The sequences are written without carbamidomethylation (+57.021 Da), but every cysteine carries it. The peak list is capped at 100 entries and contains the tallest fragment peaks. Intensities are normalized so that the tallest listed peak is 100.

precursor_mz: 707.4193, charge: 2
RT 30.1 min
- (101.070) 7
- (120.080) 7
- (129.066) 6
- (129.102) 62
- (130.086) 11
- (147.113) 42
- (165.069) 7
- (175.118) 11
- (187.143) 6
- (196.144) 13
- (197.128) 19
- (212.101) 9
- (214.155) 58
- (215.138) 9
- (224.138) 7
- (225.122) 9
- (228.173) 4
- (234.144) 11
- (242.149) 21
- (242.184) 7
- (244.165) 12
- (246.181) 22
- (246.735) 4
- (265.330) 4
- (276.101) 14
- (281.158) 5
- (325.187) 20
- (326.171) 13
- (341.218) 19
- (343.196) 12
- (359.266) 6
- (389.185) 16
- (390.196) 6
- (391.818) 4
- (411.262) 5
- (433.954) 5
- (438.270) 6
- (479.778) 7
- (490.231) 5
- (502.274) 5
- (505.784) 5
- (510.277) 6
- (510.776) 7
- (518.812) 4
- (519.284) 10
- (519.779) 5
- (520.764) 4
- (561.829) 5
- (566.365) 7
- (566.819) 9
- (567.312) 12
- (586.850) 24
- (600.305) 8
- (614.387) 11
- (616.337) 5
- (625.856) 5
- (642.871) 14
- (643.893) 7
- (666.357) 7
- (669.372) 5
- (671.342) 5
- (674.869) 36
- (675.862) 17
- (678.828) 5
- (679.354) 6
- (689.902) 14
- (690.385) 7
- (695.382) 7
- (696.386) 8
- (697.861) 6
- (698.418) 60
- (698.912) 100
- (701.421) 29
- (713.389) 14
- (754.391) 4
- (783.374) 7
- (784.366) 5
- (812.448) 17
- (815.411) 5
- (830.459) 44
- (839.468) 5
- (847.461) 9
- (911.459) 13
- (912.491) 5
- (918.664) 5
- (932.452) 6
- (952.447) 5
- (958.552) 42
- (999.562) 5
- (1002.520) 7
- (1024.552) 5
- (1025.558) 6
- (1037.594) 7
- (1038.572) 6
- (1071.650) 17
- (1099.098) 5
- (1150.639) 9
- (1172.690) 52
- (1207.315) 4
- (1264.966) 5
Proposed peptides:
1) QITLKESGPTLVK	almost certain
Modifications: none
Molecular formula: C63H112N16O20
Intensity explained: 61%
Stretches of unproven order: Q1-I2, G8-T10
Peak assignments:
101.07,a1
129.10,y1-H2O
130.09,y1-NH3
147.11,y1
187.14,int IT-CO
197.13,int IT-H2O
214.16,a2
215.14,int IT
224.14,b2-H2O
225.12,b2-NH3
242.15,b2
242.18,int LK
246.18,y2
325.19,b3-H2O
326.17,b3-NH3
343.20,b3
359.27,y3
411.26,int PTLV
438.27,b4-H2O
479.78,y9++
519.28,b10-H2O++
519.78,b10-NH3++
566.37,b5-H2O
586.85,y11++
614.39,y6
625.86,b12-NH3++
696.39,b6-NH3
698.42,precursor-H2O++
698.91,precursor-NH3++
701.42,y7
812.45,y8-H2O
830.46,y8
839.47,b8-H2O
958.55,y9
1071.65,y10
1150.64,b11-H2O
1172.69,y11

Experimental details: Experimental condition: run type: standard. Fragment ions were generated by HCD. Material: synthetic peptides.